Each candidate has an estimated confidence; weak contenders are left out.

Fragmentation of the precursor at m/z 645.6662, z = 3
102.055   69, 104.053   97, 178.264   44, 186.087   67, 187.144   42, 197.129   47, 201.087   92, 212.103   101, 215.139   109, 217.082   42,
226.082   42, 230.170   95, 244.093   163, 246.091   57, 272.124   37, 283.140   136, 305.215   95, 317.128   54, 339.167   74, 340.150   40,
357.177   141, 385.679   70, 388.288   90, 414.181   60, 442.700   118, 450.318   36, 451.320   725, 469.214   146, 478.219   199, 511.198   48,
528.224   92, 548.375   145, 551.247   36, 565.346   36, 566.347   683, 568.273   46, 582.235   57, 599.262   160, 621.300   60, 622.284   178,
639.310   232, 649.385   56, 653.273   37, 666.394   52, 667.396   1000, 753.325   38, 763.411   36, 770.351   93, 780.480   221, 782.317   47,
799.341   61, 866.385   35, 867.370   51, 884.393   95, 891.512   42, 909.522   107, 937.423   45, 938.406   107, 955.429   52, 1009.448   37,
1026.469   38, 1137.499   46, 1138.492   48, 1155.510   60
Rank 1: QDLPNAMNAAEITDK[+304.2071] (0.99)
PTMs: a TMTpro tag on K15
Elemental formula: C75[13C]7H136N20[15N]2O29S
Precursor error: +1.4 ppm
Neutral mass: 1933.977 Da
Annotated peaks:
102.055 → immonium E
104.053 → immonium M
186.087 → int(NA)
187.144 → int(IT-CO)
197.129 → int(IT-H2O)
201.087 → int(AE)
212.103 → int(PN)
215.139 → int(IT)
217.082 → int(TD)
226.082 → b2-H2O
244.093 → b2
246.091 → int(MN)
272.124 → int(AAE)
283.140 → int(PNA)
305.215 → whole tag
317.128 → int(NAM)
339.167 → b3-H2O
340.150 → b3-NH3
357.177 → b3
414.181 → int(PNAM)
451.320 → y1
528.224 → int(PNAMN)
551.247 → b5-NH3
566.347 → y2
568.273 → b5
599.262 → int(PNAMNA)
621.300 → b6-H2O
622.284 → b6-NH3
639.310 → b6
649.385 → y3-H2O
667.396 → y3
753.325 → b7-NH3
770.351 → b7
780.480 → y4
866.385 → b8-H2O
867.370 → b8-NH3
884.393 → b8
891.512 → y5-H2O
909.522 → y5
937.423 → b9-H2O
938.406 → b9-NH3
955.429 → b9
1009.448 → b10-NH3
1026.469 → b10
1137.499 → b11-H2O
1138.492 → b11-NH3
1155.510 → b11

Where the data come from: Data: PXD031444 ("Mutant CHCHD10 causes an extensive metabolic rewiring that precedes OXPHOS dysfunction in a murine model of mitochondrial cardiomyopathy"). This sample is of Mus musculus origin. Protein digestion was performed with trypsin. The instrument in this experiment was Orbitrap Fusion Lumos; ions were fragmented by HCD.